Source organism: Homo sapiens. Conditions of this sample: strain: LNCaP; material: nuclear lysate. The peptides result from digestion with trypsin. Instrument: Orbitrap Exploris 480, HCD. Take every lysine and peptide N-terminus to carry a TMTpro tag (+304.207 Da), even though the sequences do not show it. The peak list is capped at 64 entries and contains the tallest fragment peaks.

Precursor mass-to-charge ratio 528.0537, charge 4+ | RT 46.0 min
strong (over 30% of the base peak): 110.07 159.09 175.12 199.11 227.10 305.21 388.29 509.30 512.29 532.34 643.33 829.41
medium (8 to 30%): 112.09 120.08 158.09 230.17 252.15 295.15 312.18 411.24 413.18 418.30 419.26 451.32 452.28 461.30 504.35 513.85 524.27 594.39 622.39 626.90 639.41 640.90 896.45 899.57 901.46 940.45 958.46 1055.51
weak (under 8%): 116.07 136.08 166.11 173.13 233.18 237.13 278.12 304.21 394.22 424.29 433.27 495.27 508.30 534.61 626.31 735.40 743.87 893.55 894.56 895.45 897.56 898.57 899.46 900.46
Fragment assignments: 110.07 imm(H) | 112.09 imm(R-NH3) | 120.08 imm(F) | 158.09 y1-NH3 | 159.09 imm(W) | 175.12 y1 | 199.11 int PE-CO | 227.10 int PE | 237.13 int VH | 295.15 y2-NH3 | 305.21 intact tag | 312.18 y2 | 394.22 y3-NH3 | 411.24 y3 | 413.18 int PEW | 424.29 a1 | 452.28 b1 | 495.27 y4-NH3 | 509.30 b2 | 512.29 y4 | 594.39 a3 | 622.39 b3 | 626.31 y5-NH3 | 640.90 b6++ | 643.33 y5 | 735.40 y9-H2O++ | 829.41 y6 | 940.45 y7-H2O | 958.46 y7 | 1055.51 y8
Putative IDs:
  FGIKPEWMTVHR, probability 99%
PTMs: only the fixed ones | Theoretical neutral mass: 2108.1850 Da | Intensity explained: 69% | Cleavages seen: 11 of 11 | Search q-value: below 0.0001 | Protein: Chromodomain-helicase-DNA-binding protein 3 (CHD3, Q12873) | Position in protein: 624-635 | Organism: Homo sapiens | Residues whose order the peaks leave open: none